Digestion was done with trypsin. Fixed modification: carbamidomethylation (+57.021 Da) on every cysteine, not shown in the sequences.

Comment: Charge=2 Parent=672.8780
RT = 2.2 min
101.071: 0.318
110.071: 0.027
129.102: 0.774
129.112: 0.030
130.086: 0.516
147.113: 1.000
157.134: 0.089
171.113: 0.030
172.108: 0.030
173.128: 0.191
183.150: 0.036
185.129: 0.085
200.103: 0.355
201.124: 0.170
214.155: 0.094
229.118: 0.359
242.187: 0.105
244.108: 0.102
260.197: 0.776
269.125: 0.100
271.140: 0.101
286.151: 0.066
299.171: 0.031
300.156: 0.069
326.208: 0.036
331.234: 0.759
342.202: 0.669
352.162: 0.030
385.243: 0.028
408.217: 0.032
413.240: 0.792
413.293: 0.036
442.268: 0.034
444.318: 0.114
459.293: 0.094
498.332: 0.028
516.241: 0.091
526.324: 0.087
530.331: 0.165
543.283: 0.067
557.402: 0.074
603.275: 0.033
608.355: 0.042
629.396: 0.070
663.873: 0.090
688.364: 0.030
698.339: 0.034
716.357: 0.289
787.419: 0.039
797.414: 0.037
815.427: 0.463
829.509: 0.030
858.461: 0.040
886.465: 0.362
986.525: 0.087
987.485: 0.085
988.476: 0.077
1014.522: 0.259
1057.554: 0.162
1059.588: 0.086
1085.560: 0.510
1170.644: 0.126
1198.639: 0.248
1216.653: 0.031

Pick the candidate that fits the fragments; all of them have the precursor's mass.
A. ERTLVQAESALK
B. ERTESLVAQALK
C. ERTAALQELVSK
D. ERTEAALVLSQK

B. For the b and y ions, the match counts are 10 for A, 19 for B, 5 for C and 7 for D.

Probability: 0.99
Explained peaks: 147.113 y1; 260.197 y2; 331.234 y3; 459.293 y4; 530.331 y5; 629.396 y6; 829.509 y8; 608.355 y11^2+; 286.151 b2; 516.241 b4; 603.275 b5; 716.357 b6; 815.427 b7; 408.217 b7^2+; 886.465 b8; 1014.522 b9; 1085.560 b10; 543.283 b10^2+; 1198.639 b11; 129.102 y1-18; 130.086 y1-17; 242.187 y2-18; 442.268 y4-17; 269.125 b2-17; 698.339 b6-18; 797.414 b7-18; 688.364 a6; 986.525 a9; 1170.644 a11; 663.873 parent-18^2+; 157.134 int AL-28; 171.113 int VA; 172.108 int AQ-28; 173.128 int SL-28; 185.129 int AL; 200.103 int AQ; 201.124 int SL; 271.140 int AQA; 299.171 int VAQ; 101.071 immonium Q; 129.112 immonium R